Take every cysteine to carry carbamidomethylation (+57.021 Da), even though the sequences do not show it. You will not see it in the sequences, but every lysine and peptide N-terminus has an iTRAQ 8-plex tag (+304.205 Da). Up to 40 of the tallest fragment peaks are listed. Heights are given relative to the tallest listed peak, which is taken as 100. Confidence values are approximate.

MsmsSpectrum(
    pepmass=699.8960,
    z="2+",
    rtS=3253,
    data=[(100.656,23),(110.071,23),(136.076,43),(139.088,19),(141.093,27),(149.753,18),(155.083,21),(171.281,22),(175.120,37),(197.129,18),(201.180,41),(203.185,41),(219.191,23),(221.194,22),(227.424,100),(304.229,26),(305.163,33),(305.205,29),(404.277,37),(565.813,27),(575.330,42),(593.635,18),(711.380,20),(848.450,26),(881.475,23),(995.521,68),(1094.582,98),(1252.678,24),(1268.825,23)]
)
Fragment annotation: y1 (175.120), y5 (575.330), y7 (848.450), y8 (995.521), b1 (404.277), b3 (711.380), b5 (881.475), y2-NH3 (305.163)
Hits:
1) VFCIGPVFR - 99%
Calculated monoisotopic mass: 1397.7796 Da | Precursor mass error: -1.6 ppm | Backbone bonds with an ion: 6 of 8 | Residues whose order the peaks leave open: P6-F8

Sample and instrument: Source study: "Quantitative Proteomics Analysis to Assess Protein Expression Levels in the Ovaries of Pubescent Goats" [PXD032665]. Species: Capra hircus. Sample details: strain: Anhui white goat; material: ovary; itraq mix: prepubertal and pubertal ovaries. Peptides were generated by digestion with trypsin. The measurements were made on Q Exactive HF.